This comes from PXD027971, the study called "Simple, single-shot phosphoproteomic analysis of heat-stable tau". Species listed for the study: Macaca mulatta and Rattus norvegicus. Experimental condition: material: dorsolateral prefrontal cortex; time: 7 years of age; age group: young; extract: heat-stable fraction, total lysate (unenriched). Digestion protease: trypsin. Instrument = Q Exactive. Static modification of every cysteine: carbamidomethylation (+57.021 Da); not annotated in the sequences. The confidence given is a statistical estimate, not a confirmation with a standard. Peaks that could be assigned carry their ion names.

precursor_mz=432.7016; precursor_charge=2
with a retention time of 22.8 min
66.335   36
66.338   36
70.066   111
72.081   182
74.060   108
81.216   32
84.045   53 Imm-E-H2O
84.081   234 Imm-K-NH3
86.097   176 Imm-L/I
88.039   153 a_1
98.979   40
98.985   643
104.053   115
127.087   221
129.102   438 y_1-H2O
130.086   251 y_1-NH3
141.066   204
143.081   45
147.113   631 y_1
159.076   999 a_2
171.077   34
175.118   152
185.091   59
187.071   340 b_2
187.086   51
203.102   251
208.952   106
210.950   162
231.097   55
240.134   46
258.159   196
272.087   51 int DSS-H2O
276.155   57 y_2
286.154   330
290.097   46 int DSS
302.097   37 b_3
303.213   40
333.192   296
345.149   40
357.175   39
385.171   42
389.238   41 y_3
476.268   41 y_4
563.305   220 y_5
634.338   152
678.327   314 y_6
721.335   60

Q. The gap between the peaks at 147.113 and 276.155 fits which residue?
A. Gap: 129.042 | Match: glutamate (E) | Residue mass: 129.043

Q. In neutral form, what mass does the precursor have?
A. (m/z − 1.00728) × 2 = 863.389 Da.

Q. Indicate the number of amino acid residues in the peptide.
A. It contains 8 residues.

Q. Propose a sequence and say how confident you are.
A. DADSSIEK (high, 99%)

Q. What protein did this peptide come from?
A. Protachykinin-1 (Tac1, P06767, Rattus norvegicus), residues 72 to 79 (not unique: other genes encoding it, 2).